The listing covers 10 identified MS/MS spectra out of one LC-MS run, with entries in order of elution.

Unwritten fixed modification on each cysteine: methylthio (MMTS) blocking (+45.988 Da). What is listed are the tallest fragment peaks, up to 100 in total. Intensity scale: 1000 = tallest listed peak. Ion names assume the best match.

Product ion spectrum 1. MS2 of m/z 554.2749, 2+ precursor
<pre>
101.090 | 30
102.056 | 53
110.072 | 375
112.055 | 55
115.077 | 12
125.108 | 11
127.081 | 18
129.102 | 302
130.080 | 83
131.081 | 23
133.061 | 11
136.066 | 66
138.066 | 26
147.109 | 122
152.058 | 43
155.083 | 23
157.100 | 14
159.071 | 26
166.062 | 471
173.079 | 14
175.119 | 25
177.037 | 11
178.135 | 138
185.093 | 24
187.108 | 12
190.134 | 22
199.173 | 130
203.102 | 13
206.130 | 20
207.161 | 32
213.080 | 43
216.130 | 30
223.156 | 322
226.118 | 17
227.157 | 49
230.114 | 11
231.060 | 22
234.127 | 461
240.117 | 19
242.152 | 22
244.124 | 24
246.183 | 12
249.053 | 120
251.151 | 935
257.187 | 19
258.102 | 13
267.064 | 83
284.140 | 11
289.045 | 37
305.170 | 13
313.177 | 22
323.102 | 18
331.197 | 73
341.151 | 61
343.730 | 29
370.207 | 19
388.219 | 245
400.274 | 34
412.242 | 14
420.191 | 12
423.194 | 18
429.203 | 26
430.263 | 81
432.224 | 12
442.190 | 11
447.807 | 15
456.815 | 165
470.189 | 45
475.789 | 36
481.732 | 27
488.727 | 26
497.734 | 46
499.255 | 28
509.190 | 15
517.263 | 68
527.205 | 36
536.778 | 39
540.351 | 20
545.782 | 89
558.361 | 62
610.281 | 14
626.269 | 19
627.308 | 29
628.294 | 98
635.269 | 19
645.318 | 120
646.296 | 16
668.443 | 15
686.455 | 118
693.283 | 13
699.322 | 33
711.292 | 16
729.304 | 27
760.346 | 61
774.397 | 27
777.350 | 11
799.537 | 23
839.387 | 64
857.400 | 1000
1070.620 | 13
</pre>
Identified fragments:
* 331.20 = y3 +PSK
* 388.22 = y4 +G
* 517.26 = y5 +E
* 645.32 = y6 +Q
* 760.35 = y7 +D
* 857.40 = y8 +P
* 429.20 = y8^2
* 497.73 = y9^2 +H
* 251.15 = b2 +LH
* 777.35 = b7
* 129.10 = y1-H2O
* 370.21 = y4-H2O
* 499.26 = y5-H2O
* 627.31 = y6-H2O
* 628.29 = y6-NH3
* 839.39 = y8-H2O
* 420.19 = y8-H2O^2
* 488.73 = y9-H2O^2
* 223.16 = a2
* 155.08 = int. GP
* 185.09 = int. PS
* 470.19 = int. PDQE
* 527.21 = int. PDQEG
* 102.06 = imm E
* 110.07 = imm H
Suggested sequence: LHPDQEGPSK
Assignment confidence: secure, 99%
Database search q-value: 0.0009; Neutral mass: 1106.535 Da

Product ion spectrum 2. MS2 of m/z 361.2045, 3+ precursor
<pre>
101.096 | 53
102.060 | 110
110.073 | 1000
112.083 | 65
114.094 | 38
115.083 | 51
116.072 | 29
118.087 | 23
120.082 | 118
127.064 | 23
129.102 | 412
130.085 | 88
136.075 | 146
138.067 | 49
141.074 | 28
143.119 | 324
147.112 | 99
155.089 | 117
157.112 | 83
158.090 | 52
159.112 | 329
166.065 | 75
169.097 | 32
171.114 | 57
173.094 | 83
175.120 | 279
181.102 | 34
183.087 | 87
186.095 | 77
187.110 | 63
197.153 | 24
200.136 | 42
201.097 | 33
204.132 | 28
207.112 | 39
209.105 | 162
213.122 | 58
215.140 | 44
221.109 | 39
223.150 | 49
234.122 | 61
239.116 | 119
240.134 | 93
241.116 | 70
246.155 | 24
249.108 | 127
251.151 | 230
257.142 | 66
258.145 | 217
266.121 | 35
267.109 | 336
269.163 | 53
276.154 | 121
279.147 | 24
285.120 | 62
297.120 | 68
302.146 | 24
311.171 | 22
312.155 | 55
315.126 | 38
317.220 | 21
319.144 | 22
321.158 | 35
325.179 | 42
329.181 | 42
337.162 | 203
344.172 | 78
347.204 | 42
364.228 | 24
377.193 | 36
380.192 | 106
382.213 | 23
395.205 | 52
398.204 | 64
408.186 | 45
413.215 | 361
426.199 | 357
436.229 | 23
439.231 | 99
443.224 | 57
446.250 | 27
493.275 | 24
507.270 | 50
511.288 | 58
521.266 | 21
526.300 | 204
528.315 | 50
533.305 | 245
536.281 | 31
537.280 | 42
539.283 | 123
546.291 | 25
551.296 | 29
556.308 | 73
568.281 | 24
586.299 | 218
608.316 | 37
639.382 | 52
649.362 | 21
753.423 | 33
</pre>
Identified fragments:
* 147.11 = y1 +K
* 276.15 = y2 +E
* 413.22 = y3 +H
* 207.11 = y3^2
* 526.30 = y4 +L
* 639.38 = y5 +I
* 753.42 = y6 +N
* 258.15 = b2 +KE
* 329.18 = b3 +A
* 443.22 = b4 +N
* 556.31 = b5 +I
* 129.10 = y1-H2O
* 130.09 = y1-NH3
* 395.21 = y3-H2O
* 240.13 = b2-H2O
* 241.12 = b2-NH3
* 311.17 = b3-H2O
* 312.16 = b3-NH3
* 426.20 = b4-NH3
* 539.28 = b5-NH3
* 528.32 = a5
* 380.19 = int. LHE
* 493.28 = int. ILHE
* 110.07 = imm H
Suggested sequence: KEANILHEK
Assignment confidence: secure, 99%
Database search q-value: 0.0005; Neutral mass: 1080.592 Da

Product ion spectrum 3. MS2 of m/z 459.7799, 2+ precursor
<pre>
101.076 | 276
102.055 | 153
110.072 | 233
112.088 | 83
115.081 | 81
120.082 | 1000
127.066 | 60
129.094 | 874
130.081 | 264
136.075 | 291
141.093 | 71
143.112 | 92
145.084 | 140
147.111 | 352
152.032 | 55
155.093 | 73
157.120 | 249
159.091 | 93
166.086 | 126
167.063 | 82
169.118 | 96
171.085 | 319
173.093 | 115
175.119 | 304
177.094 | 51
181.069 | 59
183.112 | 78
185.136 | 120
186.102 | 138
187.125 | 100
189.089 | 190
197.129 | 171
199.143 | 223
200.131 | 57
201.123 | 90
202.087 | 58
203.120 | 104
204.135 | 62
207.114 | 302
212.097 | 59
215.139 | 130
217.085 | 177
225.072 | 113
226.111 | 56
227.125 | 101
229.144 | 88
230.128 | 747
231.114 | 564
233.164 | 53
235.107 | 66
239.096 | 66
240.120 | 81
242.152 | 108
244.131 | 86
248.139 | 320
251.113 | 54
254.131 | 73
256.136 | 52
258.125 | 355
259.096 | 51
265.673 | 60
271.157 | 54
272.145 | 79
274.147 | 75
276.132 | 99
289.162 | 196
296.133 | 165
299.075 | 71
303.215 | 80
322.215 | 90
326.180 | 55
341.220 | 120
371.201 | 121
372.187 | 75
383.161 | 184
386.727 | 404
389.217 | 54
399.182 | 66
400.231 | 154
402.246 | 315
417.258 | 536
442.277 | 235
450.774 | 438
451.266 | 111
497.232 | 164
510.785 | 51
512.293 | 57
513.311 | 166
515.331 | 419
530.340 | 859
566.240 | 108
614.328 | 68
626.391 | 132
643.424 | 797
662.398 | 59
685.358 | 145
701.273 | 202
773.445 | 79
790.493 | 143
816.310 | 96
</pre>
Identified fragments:
* 147.11 = y1 +K
* 303.22 = y2 +R
* 417.26 = y3 +N
* 530.34 = y4 +L
* 265.67 = y4^2
* 643.42 = y5 +L
* 322.22 = y5^2
* 790.49 = y6 +F
* 276.13 = b2 +QF
* 389.22 = b3 +L
* 386.73 = b6^2 +LNR
* 400.23 = y3-NH3
* 513.31 = y4-NH3
* 626.39 = y5-NH3
* 258.13 = b2-H2O
* 372.19 = b3-NH3
* 248.14 = a2
* 450.77 = precursor-H2O^2
* 451.27 = precursor-NH3^2
* 341.22 = int. LLN
* 112.09 = imm R-NH3
* 120.08 = imm F
Suggested sequence: QFLLNRK
Assignment confidence: secure, 98%
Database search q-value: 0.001; Neutral mass: 917.545 Da

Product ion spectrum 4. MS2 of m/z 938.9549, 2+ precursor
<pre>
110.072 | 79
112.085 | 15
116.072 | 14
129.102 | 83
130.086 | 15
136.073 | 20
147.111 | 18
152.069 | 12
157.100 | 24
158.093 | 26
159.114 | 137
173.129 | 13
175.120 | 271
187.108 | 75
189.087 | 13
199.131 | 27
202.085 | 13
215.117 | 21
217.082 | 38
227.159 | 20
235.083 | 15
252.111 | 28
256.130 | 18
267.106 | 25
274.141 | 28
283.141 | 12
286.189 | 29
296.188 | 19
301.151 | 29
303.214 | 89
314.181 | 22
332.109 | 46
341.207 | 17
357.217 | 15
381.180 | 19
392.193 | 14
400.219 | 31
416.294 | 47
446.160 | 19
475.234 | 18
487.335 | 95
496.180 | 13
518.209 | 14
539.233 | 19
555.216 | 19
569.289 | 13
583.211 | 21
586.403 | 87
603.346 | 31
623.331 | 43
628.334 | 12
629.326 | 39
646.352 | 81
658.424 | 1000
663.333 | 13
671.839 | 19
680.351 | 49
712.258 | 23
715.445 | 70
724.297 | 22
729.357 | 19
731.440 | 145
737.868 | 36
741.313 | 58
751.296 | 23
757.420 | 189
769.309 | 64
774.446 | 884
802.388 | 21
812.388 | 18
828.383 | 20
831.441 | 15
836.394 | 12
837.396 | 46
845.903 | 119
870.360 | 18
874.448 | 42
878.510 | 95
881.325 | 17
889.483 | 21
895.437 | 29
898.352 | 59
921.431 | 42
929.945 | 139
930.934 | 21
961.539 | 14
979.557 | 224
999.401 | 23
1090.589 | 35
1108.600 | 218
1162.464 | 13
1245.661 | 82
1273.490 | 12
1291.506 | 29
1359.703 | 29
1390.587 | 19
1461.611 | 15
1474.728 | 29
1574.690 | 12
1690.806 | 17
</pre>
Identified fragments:
* 175.12 = y1 +R
* 303.21 = y2 +K
* 416.29 = y3 +L
* 487.34 = y4 +A
* 586.40 = y5 +V
* 715.45 = y6 +E
* 878.51 = y7 +Y
* 979.56 = y8 +T
* 1108.60 = y9 +E
* 1245.66 = y10 +H
* 623.33 = y10^2
* 1359.70 = y11 +N
* 680.35 = y11^2
* 1474.73 = y12 +D
* 737.87 = y12^2
* 802.39 = y13^2 +E
* 1690.81 = y14 +S
* 845.90 = y14^2
* 895.44 = y15^2 +V
* 187.11 = b2 +SV
* 274.14 = b3 +S
* 518.21 = b5 +ED
* 769.31 = b7 +NH
* 898.35 = b8 +E
* 999.40 = b9 +T
* 1162.46 = b10 +Y
* 1291.51 = b11 +E
* 1390.59 = b12 +V
* 1461.61 = b13 +A
* 1574.69 = b14 +L
* 158.09 = y1-NH3
* 286.19 = y2-NH3
* 961.54 = y8-H2O
* 1090.59 = y9-H2O
* 671.84 = y11-NH3^2
* 729.36 = y12-NH3^2
* 837.40 = y14-NH3^2
* 256.13 = b3-H2O
* 751.30 = b7-H2O
* 881.33 = b8-NH3
* 1273.49 = b11-H2O
* 159.11 = a2
* 741.31 = a7
* 870.36 = a8
* 929.95 = precursor-H2O^2
* 189.09 = int. SE-CO
* 217.08 = int. SE
* 252.11 = int. NH
* 267.11 = int. HE
* 332.11 = int. SED
* 496.18 = int. EDNH
* 110.07 = imm H
* 136.07 = imm Y
Suggested sequence: SVSEDNHETYEVALKR
Assignment confidence: secure, 99%
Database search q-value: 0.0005; Neutral mass: 1875.895 Da

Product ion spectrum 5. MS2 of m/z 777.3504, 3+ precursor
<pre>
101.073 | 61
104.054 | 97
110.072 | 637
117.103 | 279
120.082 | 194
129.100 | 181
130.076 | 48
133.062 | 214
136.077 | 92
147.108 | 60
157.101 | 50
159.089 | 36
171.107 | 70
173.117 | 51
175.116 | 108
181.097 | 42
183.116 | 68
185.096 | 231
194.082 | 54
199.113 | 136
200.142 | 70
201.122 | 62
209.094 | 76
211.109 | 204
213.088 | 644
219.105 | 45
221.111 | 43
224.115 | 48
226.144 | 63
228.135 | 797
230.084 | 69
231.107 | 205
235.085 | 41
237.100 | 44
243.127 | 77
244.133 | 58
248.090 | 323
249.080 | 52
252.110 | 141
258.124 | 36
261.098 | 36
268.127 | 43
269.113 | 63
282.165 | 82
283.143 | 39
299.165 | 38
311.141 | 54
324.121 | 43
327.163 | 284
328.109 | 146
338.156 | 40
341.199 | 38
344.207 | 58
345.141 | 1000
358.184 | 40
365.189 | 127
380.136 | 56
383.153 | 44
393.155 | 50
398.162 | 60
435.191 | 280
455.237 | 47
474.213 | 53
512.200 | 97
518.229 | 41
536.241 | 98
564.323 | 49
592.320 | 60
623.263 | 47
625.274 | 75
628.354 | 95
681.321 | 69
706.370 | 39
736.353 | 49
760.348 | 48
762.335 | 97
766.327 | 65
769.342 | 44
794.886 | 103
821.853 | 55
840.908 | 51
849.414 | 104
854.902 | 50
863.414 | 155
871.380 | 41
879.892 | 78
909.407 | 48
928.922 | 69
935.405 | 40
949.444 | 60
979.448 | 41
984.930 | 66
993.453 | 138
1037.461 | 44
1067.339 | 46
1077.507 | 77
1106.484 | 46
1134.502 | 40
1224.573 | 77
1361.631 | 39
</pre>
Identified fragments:
* 133.06 = y1 +N
* 248.09 = y2 +D
* 345.14 = y3 +P
* 228.14 = b2 +VQ
* 592.32 = b5 +VQH
* 706.37 = b6 +N
* 949.44 = b8 +NE
* 1077.51 = b10 +GA
* 1224.57 = b11 +F
* 1361.63 = b12 +H
* 681.32 = b12^2
* 794.89 = b14^2 +LN
* 863.41 = b15^2 +H
* 928.92 = b16^2 +M
* 993.45 = b17^2 +E
* 328.11 = y3-NH3
* 211.11 = b2-NH3
* 854.90 = b15-NH3^2
* 984.93 = b17-NH3^2
* 200.14 = a2
* 564.32 = a5
* 213.09 = int. PD
* 224.12 = int. HN-CO
* 252.11 = int. HN
* 104.05 = imm M
* 110.07 = imm H
* 120.08 = imm F
Suggested sequence: VQVQHNNEGAFHLNHMEPDN
Assignment confidence: secure, 99%
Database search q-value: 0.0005; Neutral mass: 2329.029 Da

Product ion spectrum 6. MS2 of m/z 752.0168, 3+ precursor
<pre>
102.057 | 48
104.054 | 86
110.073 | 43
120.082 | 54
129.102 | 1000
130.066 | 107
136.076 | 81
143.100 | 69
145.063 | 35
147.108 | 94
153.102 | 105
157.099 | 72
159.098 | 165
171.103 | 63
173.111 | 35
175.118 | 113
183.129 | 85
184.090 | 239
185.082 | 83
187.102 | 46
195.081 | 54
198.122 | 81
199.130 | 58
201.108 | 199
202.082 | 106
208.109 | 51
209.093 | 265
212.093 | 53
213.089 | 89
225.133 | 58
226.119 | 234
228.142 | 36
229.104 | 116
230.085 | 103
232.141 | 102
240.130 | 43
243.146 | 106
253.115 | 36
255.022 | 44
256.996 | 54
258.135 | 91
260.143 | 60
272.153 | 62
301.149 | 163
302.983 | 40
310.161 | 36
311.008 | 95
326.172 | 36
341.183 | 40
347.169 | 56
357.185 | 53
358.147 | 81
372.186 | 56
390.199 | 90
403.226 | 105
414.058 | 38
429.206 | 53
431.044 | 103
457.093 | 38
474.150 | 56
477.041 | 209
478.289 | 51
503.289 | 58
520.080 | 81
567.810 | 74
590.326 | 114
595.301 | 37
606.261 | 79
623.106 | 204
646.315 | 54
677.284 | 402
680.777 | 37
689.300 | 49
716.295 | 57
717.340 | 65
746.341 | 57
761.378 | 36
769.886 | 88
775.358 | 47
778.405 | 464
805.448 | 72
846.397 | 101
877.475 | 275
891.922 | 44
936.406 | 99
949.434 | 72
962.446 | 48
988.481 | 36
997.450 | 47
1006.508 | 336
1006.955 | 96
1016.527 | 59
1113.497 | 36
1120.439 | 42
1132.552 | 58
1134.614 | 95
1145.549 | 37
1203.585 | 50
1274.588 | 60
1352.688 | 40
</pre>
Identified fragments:
* 175.12 = y1 +R
* 503.29 = y4 +LTN
* 590.33 = y5 +S
* 778.41 = y7 +TS
* 877.48 = y8 +V
* 1134.61 = y10 +KE
* 567.81 = y10^2
* 1352.69 = y12 +SM
* 769.89 = y13^2 +W
* 891.92 = y15^2 +ED
* 949.43 = y16^2 +D
* 243.15 = b2 +NK
* 357.19 = b3 +N
* 1120.44 = b9
* 761.38 = y7-NH3
* 997.45 = y17-H2O^2
* 225.13 = b2-H2O
* 226.12 = b2-NH3
* 680.78 = b11-NH3^2
* 746.34 = precursor-NH3^3
* 474.15 = int. NDED
* 102.06 = imm E
* 104.05 = imm M
Suggested sequence: NKNDEDWSMKEVTSSLTNR
Assignment confidence: secure, 99%
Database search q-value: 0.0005; Neutral mass: 2253.029 Da

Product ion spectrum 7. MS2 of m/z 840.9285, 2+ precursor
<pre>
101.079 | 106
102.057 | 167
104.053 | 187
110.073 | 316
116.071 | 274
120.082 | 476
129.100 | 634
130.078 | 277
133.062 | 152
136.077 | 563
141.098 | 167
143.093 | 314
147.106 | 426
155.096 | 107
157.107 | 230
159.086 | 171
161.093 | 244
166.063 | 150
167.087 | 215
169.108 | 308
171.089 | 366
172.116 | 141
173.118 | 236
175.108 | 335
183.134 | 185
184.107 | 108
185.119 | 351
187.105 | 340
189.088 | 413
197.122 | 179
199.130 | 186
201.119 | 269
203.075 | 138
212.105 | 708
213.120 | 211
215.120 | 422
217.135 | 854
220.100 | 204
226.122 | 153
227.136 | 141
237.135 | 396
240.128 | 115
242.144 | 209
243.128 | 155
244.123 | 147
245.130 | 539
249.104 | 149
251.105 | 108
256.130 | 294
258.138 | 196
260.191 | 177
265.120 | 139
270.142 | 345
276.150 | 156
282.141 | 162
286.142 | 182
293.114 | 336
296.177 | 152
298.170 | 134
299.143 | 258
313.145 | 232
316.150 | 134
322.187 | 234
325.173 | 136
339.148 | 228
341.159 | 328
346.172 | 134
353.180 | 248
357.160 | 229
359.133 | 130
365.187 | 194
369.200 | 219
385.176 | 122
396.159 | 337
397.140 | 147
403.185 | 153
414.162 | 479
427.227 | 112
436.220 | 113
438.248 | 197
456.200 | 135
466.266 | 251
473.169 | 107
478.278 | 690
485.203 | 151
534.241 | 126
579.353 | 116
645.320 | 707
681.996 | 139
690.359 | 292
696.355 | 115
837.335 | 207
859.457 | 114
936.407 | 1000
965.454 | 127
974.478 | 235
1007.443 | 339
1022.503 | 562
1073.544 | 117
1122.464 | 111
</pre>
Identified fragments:
* 276.15 = y2 +EK
* 645.32 = y6
* 859.46 = y8 +TL
* 974.48 = y9 +D
* 1073.54 = y10 +V
* 245.13 = b2 +MI
* 217.14 = a2
* 104.05 = imm M
* 136.08 = imm Y
Suggested sequence: MILSYVDTLPTGNEK
Assignment confidence: probable, 90%
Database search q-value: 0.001; Neutral mass: 1679.842 Da

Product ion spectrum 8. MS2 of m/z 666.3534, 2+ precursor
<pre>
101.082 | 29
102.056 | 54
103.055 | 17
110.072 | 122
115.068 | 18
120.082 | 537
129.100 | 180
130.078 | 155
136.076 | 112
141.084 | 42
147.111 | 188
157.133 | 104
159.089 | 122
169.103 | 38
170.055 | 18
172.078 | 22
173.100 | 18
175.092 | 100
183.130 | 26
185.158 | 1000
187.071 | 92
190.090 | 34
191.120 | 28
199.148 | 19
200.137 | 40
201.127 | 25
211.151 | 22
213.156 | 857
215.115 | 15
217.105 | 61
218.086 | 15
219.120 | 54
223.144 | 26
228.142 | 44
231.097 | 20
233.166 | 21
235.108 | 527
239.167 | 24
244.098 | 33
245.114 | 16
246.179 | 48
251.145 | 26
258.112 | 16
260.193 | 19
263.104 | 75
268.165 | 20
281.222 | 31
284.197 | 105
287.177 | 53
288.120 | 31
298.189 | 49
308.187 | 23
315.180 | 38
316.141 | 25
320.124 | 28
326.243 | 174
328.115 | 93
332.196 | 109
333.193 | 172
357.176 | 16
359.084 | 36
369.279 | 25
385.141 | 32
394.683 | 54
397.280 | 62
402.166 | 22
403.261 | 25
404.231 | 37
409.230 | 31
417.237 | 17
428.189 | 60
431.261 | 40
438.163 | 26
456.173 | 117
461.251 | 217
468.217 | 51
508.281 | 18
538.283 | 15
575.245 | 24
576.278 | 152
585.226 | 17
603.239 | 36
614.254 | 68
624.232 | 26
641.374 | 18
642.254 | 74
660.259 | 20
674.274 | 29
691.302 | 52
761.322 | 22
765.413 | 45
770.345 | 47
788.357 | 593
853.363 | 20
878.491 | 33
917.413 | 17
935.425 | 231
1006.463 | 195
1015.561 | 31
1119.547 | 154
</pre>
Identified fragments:
* 147.11 = y1 +K
* 333.19 = y2 +W
* 404.23 = y3 +A
* 461.25 = y4 +G
* 576.28 = y5 +D
* 691.30 = y6 +D
* 788.36 = y7 +P
* 394.68 = y7^2
* 935.43 = y8 +F
* 468.22 = y8^2
* 1006.46 = y9 +A
* 1119.55 = y10 +I
* 326.24 = b3 +IVI
* 397.28 = b4 +A
* 315.18 = y2-H2O
* 674.27 = y6-NH3
* 770.35 = y7-H2O
* 917.41 = y8-H2O
* 284.20 = int. VIA
* 328.12 = int. PDD
* 332.20 = int. IAF
* 456.17 = int. PDDGA
* 642.25 = int. PDDGAW
* 120.08 = imm F
Suggested sequence: IVIAFPDDGAWK
Assignment confidence: secure, 99%
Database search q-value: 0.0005; Neutral mass: 1330.692 Da
Likely also present: DFGEETEGLHIVQEYVK (3+), giving b2 263.10, b3 320.12, y4 538.28, y6 765.41, y8 1015.56

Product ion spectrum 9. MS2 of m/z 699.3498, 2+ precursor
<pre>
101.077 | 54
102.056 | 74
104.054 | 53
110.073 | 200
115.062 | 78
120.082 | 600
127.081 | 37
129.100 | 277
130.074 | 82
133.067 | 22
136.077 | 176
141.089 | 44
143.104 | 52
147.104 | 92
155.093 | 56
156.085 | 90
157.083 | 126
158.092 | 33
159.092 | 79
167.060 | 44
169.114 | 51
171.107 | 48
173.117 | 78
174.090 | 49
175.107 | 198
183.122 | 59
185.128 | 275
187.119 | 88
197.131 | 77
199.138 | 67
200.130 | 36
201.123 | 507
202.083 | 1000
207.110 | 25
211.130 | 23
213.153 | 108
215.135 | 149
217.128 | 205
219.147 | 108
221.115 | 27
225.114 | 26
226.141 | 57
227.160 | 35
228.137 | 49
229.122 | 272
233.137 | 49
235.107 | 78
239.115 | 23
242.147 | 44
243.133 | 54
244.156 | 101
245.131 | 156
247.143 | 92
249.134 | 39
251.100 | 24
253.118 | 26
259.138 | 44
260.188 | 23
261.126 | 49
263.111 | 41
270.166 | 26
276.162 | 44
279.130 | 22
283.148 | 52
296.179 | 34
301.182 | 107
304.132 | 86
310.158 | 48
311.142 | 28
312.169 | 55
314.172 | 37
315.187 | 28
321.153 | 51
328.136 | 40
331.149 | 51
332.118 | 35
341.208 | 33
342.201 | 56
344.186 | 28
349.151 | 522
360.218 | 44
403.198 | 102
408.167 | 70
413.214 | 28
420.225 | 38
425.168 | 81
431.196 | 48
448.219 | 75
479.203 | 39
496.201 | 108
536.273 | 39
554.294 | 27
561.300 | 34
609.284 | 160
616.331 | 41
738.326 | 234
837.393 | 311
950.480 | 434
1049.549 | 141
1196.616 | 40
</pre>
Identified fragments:
* 425.17 = y3 +CTR
* 496.20 = y4 +A
* 609.28 = y5 +I
* 738.33 = y6 +E
* 837.39 = y7 +V
* 950.48 = y8 +L
* 1049.55 = y9 +V
* 1196.62 = y10 +F
* 202.08 = b2 +SN
* 349.15 = b3 +F
* 448.22 = b4 +V
* 561.30 = b5 +L
* 158.09 = y1-NH3
* 259.14 = y2-NH3
* 431.20 = b4-NH3
* 174.09 = a2
* 321.15 = a3
* 420.23 = a4
* 314.17 = int. EIA
* 342.20 = int. LVE
* 102.06 = imm E
* 120.08 = imm F
Suggested sequence: SNFVLVEIACTR
Assignment confidence: secure, 99%
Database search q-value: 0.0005; Neutral mass: 1396.685 Da

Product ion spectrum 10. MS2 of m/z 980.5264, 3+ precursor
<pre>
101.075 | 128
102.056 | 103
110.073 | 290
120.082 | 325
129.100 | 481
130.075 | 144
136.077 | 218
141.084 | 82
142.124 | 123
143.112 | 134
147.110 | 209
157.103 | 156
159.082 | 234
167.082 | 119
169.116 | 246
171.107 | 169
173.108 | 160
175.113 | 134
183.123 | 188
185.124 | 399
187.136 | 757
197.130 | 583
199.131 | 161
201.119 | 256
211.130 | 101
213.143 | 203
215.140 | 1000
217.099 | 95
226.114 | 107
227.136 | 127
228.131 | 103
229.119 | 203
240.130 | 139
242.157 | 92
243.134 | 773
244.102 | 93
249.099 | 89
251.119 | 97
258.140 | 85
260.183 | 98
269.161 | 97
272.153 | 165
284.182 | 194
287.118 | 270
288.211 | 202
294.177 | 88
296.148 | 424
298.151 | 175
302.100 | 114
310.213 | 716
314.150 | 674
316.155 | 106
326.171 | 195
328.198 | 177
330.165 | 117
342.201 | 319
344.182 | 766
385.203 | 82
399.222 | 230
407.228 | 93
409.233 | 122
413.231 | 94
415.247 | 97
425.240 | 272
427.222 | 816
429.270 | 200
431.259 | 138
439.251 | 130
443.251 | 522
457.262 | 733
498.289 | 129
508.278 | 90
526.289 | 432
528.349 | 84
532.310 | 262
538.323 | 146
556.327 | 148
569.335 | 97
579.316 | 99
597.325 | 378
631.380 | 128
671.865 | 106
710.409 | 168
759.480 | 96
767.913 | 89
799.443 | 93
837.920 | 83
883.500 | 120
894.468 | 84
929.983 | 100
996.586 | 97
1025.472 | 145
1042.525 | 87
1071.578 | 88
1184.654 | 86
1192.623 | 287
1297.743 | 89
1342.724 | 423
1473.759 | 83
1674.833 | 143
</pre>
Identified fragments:
* 431.26 = y4
* 532.31 = y5 +T
* 631.38 = y6 +V
* 759.48 = y7 +K
* 1342.72 = y12
* 671.87 = y12^2
* 1473.76 = y13 +M
* 1674.83 = y15 +SN
* 837.92 = y15^2
* 894.47 = y16^2 +L
* 929.98 = y17^2 +A
* 1192.62 = y22^2
* 215.14 = b2 +IT
* 457.26 = b4 +LE
* 556.33 = b5 +V
* 258.14 = y5-NH3^2
* 197.13 = b2-H2O
* 310.21 = b3-H2O
* 439.25 = b4-H2O
* 538.32 = b5-H2O
* 429.27 = a4
* 326.17 = int. EVP
* 330.17 = int. SEL
* 342.20 = int. LEV
* 344.18 = int. TLE
* 427.22 = int. PSEL
* 443.25 = int. TLEV
* 526.29 = int. PSELV
* 597.33 = int. PSELVA
* 102.06 = imm E
Suggested sequence: ITLEVPSELVALSNMPVEEEKVTGNLK
Assignment confidence: probable, 90%
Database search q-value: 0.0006; Neutral mass: 2938.557 Da

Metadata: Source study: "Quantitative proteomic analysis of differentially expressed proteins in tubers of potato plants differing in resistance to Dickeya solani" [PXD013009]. Biological source: Solanum tuberosum. Sample conditions: material: tuber tissue. For digestion, trypsin was used. The peptides were measured on Q Exactive.